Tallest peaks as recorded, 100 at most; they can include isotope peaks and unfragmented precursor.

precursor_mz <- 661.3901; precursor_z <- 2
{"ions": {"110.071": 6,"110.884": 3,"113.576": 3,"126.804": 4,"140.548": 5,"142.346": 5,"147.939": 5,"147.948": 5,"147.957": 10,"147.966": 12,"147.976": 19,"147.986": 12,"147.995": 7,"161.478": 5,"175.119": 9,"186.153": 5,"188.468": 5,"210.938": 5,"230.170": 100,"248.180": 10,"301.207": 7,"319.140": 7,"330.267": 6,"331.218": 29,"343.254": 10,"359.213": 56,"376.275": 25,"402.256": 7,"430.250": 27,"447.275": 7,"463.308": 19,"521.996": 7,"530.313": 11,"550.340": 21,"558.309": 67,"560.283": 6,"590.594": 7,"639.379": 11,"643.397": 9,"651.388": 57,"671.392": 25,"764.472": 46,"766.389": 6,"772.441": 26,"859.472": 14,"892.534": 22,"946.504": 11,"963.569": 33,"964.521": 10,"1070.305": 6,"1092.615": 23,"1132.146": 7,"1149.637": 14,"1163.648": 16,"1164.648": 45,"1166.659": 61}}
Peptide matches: {"[TMT6plex]-EAQLTSSK[TMT6plex]": "99%"}
PTMs: a TMT 6/10/11-plex tag on the N-terminus and a TMT 6/10/11-plex tag on K8; Formula: C51[13C]8H102N12[15N]2O19; Error: +0.1 ppm; Matched intensity: 61%; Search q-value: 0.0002; Protein match: DNA repair protein RAD50 (RAD50, A0A8C0Q7A8); Protein positions: 231-238; Neutral mass: 1320.766 Da; Order not shown by the fragments: none
Marked peaks: 376.275 y1, 463.308 y2, 550.340 y3, 651.388 y4, 764.472 y5, 892.534 y6, 963.569 y7, 359.213 b1, 430.250 b2, 558.309 b3, 671.392 b4, 772.441 b5, 859.472 b6, 946.504 b7, 331.218 a1, 402.256 a2, 530.313 a3, 643.397 a4, 230.170 intact tag

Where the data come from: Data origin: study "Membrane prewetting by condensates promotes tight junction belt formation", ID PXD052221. Sample from Canis lupus familiaris. Recorded for this sample: strain: MDCK-II. Protease used: trypsin. Acquired on Orbitrap Fusion Lumos.